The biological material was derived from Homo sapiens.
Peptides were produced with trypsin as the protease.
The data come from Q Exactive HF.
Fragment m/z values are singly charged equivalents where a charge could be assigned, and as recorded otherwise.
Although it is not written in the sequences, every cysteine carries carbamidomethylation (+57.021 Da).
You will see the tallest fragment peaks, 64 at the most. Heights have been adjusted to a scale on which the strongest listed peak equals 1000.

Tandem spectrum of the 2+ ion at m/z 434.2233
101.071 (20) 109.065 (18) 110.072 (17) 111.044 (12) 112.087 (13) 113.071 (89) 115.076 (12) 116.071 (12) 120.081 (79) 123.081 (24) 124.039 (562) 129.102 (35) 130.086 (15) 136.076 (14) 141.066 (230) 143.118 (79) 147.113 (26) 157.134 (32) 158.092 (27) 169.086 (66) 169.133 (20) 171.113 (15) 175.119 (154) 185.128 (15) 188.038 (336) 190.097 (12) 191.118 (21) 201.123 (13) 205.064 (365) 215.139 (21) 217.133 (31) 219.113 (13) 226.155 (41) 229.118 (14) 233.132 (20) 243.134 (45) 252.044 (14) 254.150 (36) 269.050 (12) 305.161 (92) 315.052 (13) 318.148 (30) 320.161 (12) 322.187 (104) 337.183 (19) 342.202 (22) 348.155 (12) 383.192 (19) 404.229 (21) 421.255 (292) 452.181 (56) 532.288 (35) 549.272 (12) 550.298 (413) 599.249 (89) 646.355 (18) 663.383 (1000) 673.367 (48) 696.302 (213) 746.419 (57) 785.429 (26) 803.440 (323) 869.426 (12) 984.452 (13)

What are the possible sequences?
GM[Oxidation]LEVFR, secure

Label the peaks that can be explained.
ion	m/z
y1	175.119
y2	322.187
y3	421.255
y4	550.298
y5	663.383
b2	205.064
b3	318.148
y1-NH3	158.092
y2-NH3	305.161
y3-NH3	404.229
y4-H2O	532.288
y5-NH3	646.355
y6-CH4SO	746.419
b2-CH4SO	141.066
b3-CH4SO	254.150
b4-CH4SO	383.192
int(EV-CO)	201.123
int(LE-CO)	215.139
int(EV)	229.118
int(LE)	243.134
int(LEV)	342.202
immonium R-NH3	112.087
immonium F	120.081

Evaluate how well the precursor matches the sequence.
Expected m/z 434.2233; deviation 0.0 ppm.

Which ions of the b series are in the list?
b2 and b3.